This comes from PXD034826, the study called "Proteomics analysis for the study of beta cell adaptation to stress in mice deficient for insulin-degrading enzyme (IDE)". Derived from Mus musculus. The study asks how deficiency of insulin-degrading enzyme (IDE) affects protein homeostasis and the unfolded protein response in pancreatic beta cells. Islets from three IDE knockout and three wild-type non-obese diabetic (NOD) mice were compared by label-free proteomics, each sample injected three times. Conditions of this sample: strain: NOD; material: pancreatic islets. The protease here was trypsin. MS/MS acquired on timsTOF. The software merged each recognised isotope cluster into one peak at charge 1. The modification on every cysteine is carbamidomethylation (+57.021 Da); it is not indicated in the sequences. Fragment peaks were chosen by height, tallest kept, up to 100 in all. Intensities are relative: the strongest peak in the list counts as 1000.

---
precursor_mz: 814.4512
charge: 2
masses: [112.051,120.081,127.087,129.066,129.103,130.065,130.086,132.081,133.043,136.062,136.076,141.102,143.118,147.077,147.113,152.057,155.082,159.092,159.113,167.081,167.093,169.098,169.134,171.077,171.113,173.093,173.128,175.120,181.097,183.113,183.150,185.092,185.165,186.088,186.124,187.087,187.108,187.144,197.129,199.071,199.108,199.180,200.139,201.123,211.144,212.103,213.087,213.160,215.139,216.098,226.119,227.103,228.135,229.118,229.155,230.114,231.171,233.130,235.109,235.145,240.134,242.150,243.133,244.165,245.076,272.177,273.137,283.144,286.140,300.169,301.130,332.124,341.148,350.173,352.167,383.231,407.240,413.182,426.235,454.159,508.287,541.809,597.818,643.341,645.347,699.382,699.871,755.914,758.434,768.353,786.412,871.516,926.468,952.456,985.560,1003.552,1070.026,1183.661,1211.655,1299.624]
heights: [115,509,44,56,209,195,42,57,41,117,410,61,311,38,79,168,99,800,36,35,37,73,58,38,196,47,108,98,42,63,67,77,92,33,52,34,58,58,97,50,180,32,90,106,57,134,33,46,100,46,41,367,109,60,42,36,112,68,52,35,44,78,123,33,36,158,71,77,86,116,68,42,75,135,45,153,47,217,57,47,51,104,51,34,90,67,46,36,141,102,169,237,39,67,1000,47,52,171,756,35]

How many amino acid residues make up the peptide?
Peptide length = 14 residues.

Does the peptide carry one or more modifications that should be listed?
No, none to report.

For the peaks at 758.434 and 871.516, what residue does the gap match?
Observed 113.082, residue mass 113.084, matched to leucine or isoleucine (L/I).

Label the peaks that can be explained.
a2 (143.12), imm. W (159.09), b2 (171.11), y2-H2O (213.16), y2 (231.17), internal NPE (341.15), b4 (407.24), internal PEW (413.18), b5 (508.29), b10++ (541.81), b11-NH3++ (597.82), y5 (643.34), b6 (645.35), b13++ (755.91), b7 (758.43), b8 (871.52), b9 (985.56), a11 (1183.66), b11 (1211.66)

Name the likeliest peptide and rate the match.
AVVHTHLLNPEWLV
Probability correct: 0.99

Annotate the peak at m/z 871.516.
At m/z 871.516 the ion is b8, which denotes the first 8 residues (AVVHTHLL), charge 1+.

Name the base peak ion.
The ion b9 gives the peak at m/z 985.560; it corresponds to the first 9 residues (AVVHTHLLN), charge 1+.